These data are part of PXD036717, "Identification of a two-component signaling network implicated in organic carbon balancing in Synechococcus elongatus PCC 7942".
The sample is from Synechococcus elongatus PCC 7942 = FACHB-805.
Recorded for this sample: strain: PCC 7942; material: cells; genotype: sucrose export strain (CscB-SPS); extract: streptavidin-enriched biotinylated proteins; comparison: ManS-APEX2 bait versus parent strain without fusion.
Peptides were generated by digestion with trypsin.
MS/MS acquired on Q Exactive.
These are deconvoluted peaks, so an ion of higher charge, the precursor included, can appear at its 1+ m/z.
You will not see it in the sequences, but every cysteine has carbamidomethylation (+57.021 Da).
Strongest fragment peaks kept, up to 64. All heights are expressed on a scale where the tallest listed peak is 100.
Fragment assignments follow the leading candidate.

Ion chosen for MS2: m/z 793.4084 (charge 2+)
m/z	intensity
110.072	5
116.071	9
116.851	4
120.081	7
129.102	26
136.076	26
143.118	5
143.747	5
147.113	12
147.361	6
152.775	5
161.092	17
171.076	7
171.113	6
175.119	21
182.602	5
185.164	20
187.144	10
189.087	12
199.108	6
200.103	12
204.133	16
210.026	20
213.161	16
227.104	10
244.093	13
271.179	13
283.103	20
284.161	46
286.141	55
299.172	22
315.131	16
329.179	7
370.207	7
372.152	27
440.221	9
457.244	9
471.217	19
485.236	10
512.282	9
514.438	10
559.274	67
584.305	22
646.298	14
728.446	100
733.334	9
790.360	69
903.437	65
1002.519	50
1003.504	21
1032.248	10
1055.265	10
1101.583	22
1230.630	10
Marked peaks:
  147.113 y1 +K
  204.133 y2 +G
  559.274 y5 +PEE
  646.298 y6 +S
  733.334 y7 +S
  790.360 y8 +G
  903.437 y9 +L
  1002.519 y10 +V
  1101.583 y11 +V
  171.113 b2 +LG
  286.141 b3 +D
  485.236 b6 +AGA
  584.305 b7 +V
  129.102 y1-H2O
  143.118 a2
  457.244 a6
  185.164 int(VL-CO)
  199.108 int(PE-CO)
  200.103 int(AGA)
  213.161 int(VL)
  227.104 int(PE)
  244.093 int(GDA)
  299.172 int(AGAV)
  315.131 int(DAGA)
Peptide candidates:
* LGDAGAVVLGSSPEEGK (prob. 0.99)
Calculated monoisotopic mass: 1584.7995 Da
Error: +1.7 ppm
Intensity explained: 55%
Backbone bonds with an ion: 11 of 16
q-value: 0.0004
Precursor neutral mass: 1584.802 Da
Order taken from the database: L1-G2, A4-A6, P13-E15